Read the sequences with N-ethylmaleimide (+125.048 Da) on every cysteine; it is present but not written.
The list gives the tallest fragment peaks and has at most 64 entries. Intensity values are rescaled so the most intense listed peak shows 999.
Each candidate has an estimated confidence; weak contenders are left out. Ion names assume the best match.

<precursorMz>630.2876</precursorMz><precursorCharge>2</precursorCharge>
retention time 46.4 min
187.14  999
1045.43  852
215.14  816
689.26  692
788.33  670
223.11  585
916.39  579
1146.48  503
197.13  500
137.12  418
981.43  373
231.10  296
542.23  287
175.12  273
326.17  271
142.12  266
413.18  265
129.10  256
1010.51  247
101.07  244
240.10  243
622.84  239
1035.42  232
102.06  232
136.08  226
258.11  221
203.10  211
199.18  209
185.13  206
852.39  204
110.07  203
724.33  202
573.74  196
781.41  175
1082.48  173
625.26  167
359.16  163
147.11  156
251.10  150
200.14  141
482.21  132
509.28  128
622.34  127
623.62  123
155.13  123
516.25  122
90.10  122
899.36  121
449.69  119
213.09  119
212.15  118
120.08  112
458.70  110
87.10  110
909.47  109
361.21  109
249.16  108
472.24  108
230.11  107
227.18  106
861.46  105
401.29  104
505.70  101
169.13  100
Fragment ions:
- imm(Q), 101.07
- imm(E), 102.06
- y1, 185.13
- a2, 187.14
- b2-H2O, 197.13
- int(TE-CO), 203.10
- int(TE-H2O), 213.09
- b2, 215.14
- int(EQ-CO), 230.11
- int(TE), 231.10
- int(EQ-H2O), 240.10
- int(EQ), 258.11
- b3-H2O, 326.17
- int(TEQ), 359.16
- y2, 413.18
- y6-H2O(2+), 449.69
- y6(2+), 458.70
- b4, 472.24
- y3, 542.23
- y8(2+), 573.74
- y4-CH4SO, 625.26
- y4, 689.26
- y5-CH4SO, 724.33
- y5, 788.33
- y6-CH4SO, 852.39
- y6-NH3, 899.36
- y6, 916.39
- y7-CH4SO, 981.43
- y7, 1045.43
- y8-CH4SO, 1082.48
- y8, 1146.48
What it could be:
* ITEQVM[Oxidation]ECR[Label:13C(6)15N(4)] | 99%
Calculated mass: 1258.5561 Da; Error: +3.6 ppm; Share of listed intensity explained: 64%; Cleavages seen: 8 of 8; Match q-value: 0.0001; From protein: Protein sly1 homolog (Slh, Q24179); Protein positions: 536-544; Species: Drosophila melanogaster; Measured neutral mass: 1258.561 Da; Residues whose order the peaks leave open: none

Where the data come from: Origin (species): Drosophila melanogaster. Conditions of this sample: strain: S2R+; material: cells; silac mix: Hakai knockdown (heavy) vs lacZ control knockdown (light), forward. Digested with trypsin. The mass spectrometer used was Q Exactive Plus, with HCD as the fragmentation method.